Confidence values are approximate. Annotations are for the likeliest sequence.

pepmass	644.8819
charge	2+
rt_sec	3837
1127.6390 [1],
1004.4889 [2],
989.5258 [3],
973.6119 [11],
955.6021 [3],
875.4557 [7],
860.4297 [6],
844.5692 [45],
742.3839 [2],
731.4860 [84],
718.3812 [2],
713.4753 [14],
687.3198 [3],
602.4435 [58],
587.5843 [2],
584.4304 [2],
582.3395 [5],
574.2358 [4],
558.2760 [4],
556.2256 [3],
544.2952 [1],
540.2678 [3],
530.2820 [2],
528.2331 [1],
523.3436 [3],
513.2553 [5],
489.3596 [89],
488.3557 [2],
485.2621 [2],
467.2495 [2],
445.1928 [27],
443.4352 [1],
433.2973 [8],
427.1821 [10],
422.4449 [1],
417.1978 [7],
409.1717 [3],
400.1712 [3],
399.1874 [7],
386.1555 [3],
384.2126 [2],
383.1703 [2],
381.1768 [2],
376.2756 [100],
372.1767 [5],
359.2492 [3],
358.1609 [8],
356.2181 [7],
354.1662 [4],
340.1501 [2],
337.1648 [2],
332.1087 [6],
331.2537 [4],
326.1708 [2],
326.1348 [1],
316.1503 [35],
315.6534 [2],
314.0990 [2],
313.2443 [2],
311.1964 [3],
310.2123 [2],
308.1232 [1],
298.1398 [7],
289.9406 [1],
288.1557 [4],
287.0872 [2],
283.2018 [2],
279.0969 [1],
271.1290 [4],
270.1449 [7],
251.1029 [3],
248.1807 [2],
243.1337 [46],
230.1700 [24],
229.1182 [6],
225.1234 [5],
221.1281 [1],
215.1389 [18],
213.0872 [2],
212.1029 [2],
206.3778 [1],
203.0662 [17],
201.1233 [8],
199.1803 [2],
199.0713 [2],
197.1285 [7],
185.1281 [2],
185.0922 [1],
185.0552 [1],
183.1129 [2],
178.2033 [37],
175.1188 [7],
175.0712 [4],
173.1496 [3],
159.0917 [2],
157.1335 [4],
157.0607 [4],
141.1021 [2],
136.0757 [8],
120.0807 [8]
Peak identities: none made
Likeliest peptide: unidentified
Measured neutral mass: 1287.749 Da

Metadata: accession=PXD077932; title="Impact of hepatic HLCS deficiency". Material from Mus musculus was analysed. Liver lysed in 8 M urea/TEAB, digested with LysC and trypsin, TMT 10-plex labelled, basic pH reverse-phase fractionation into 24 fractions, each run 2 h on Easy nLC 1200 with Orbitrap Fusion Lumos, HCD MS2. Proteins were proteolysed with trypsin. Instrument: Orbitrap Fusion Lumos, HCD.